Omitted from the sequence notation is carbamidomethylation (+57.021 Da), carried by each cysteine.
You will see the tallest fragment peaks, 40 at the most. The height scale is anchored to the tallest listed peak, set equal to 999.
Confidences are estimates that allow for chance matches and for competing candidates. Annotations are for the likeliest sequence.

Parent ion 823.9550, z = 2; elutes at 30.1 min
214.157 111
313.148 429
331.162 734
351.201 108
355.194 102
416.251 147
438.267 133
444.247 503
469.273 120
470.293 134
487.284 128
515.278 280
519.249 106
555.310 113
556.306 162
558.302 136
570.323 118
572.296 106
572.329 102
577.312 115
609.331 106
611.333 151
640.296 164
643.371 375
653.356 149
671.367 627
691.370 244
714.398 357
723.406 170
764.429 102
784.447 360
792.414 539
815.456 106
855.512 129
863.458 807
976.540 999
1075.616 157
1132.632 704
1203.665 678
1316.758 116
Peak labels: 313.15 b3-H2O+, 331.16 b3+, 416.25 a4+, 444.25 b4+, 487.28 a5+, 515.28 b5+, 558.30 y11-NH3++, 572.30 b6+, 653.36 b7-H2O+, 671.37 b7+, 691.37 y6+, 714.40 y14-NH3++, 764.43 y15-H2O++, 784.45 b8+, 792.41 y7+, 815.46 precursor-NH3++, 863.46 y8+, 976.54 y9+, 1075.62 y10+, 1132.63 y11+, 1203.67 y12+, 1316.76 y13+
Proposed peptide: TTQIAGVIATNTTISR
Assignment confidence: moderate, 80%
Close rivals: DSKIAGVIATNTTISR, very weak, 15%
Different peptides fit this precursor.

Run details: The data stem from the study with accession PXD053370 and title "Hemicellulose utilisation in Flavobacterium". The sample was prepared from Flavobacterium sp. F52. The sample: material: whole cells; medium: minimal A medium with glucose. Digested with trypsin. The spectra were recorded on Orbitrap Fusion.